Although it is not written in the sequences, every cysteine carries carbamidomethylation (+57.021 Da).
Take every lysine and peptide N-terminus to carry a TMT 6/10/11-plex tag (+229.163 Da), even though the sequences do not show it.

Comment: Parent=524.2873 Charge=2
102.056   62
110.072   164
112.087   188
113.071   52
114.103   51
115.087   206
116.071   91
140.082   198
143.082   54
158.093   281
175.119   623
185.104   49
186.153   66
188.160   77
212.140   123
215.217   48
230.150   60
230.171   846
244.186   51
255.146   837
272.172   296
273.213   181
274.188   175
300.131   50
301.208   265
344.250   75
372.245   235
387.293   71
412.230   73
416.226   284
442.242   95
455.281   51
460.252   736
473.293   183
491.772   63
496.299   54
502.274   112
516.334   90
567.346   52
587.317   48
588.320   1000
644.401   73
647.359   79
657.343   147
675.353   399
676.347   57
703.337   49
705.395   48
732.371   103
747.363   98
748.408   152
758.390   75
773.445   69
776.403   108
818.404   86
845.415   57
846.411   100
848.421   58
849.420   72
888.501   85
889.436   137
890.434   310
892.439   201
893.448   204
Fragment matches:
175.12  y1 +R
272.17  y2 +P
460.25  y4 +ST
747.36  y7 +ATD
301.21  b1 +A
372.25  b2 +A
473.29  b3 +T
588.32  b4 +D
675.35  b5 +S
776.40  b6 +T
158.09  y1-NH3
255.15  y2-NH3
442.24  y4-H2O
455.28  b3-H2O
657.34  b5-H2O
758.39  b6-H2O
273.21  a1
344.25  a2
647.36  a5
748.41  a6
112.09  imm. R-NH3
230.17  whole tag
Hits:
- AATDSTPR, probability 99%
PTMs: only the fixed ones | Elemental formula: C40[13C]4H75N12[15N]O16 | Theoretical neutral mass: 1046.5559 Da | Backbone bonds with an ion: 7 of 7 | From protein: Jupiter microtubule associated homolog 2 (Jpt2, Q6PGH2) | Position in protein: 129-136 | Protein's organism: Mus musculus | Measured neutral mass: 1046.560 Da | Stretches of unproven order: none

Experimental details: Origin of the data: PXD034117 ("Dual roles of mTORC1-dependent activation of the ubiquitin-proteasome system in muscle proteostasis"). Taxonomy: Mus musculus. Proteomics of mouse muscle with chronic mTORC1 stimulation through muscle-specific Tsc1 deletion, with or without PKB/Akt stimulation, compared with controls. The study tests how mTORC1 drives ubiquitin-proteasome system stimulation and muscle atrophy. The sample: material: skeletal muscle. Proteins were subjected to digestion with trypsin. Run on Q Exactive HF.